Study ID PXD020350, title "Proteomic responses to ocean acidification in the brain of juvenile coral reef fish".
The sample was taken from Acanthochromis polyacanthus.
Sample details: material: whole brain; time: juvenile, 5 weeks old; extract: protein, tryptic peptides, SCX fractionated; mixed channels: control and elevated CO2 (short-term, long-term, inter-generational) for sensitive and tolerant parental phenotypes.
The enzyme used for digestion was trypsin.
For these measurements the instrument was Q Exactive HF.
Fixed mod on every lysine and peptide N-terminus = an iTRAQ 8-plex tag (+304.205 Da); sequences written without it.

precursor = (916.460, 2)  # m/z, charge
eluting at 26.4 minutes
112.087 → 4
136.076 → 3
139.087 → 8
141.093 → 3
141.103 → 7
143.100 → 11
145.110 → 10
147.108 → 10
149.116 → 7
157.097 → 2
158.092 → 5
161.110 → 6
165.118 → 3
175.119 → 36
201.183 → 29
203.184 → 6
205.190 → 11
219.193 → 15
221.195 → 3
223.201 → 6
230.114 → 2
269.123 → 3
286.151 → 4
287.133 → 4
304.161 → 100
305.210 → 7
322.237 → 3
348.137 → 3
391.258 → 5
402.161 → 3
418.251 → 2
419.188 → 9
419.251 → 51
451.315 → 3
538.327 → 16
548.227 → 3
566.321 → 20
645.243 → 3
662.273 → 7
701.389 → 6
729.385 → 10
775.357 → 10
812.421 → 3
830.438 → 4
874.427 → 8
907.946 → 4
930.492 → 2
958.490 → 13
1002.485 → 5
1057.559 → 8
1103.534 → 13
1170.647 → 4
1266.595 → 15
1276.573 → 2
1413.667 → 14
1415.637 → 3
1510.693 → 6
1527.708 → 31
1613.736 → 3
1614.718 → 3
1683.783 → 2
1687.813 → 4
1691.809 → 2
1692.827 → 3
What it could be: {"NFYTQVLNEDER": 0.99}
Mods: only the fixed ones | Chemical formula: C73[13C]7H122N21[15N]O27 | Calculated mass: 1830.9055 Da | Matched intensity: 66% | Precursor neutral mass: 1830.905 Da | Residues whose order the peaks leave open: none
Peak identities: 112.087 imm R-NH3, 136.076 imm Y, 158.092 y1-NH3, 175.119 y1, 230.114 int(TQ), 286.151 y2-H2O, 287.133 y2-NH3, 304.161 y2, 305.210 cleaved tag, 391.258 a1, 402.161 y3-NH3, 419.188 y3, 419.251 b1, 538.327 a2, 548.227 y4, 566.321 b2, 645.243 y5-NH3, 662.273 y5, 701.389 a3, 729.385 b3, 775.357 y6, 812.421 b4-H2O, 830.438 b4, 874.427 y7, 907.946 prec-NH3++, 930.492 a5, 958.490 b5, 1002.485 y8, 1057.559 b6, 1103.534 y9, 1170.647 b7, 1266.595 y10, 1413.667 y11